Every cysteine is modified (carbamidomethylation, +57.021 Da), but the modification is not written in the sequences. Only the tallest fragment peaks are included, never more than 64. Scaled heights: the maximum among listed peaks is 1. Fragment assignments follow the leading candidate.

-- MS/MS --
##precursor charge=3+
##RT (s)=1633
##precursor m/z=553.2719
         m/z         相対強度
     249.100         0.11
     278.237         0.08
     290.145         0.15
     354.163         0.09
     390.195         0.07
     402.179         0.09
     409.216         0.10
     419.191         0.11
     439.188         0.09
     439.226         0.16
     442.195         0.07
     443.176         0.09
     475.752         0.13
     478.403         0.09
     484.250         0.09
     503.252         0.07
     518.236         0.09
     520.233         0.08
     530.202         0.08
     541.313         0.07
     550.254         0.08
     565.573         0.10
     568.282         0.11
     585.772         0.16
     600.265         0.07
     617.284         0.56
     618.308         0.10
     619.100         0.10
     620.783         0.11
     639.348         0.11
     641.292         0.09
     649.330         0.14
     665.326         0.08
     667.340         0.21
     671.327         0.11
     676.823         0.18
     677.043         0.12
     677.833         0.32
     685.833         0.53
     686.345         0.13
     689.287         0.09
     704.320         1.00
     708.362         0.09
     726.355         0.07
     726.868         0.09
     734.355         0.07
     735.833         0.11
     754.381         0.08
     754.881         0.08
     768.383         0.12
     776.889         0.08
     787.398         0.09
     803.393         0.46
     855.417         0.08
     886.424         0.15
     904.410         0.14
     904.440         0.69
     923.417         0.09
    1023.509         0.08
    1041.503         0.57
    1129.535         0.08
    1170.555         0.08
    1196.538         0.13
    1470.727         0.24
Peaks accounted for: [(290.15, "y2"), (419.19, "y3"), (520.23, "y4"), (617.28, "y5"), (704.32, "y6"), (803.39, "y7"), (904.44, "y8"), (1170.56, "y10"), (585.77, "y10++"), (685.83, "y12++"), (754.38, "b7"), (855.42, "b8"), (1041.50, "b10"), (600.27, "y5-NH3"), (886.42, "y8-H2O"), (620.78, "y11-NH3++"), (676.82, "y12-H2O++"), (726.36, "y13-H2O++"), (776.89, "y14-H2O++"), (1023.51, "b10-H2O"), (443.18, "internal PTED")]
Proposed peptide: STVLSEHTVSPTEDR (prob. 99%)
Theoretical neutral mass: 1656.7955 Da
Mass error: -1.0 ppm
Intensity explained: 53%
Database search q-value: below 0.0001
From protein: P1, F-box associated domain containing (A0A8C9YJB1)
Position in protein: 160-174
Neutral mass: 1656.794 Da
Order taken from the database: S1-V3, L4-S5, E6-H7, D14-R15

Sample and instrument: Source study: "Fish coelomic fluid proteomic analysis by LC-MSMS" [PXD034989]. Enzyme used for proteolysis: trypsin. The instrument used was timsTOF Pro.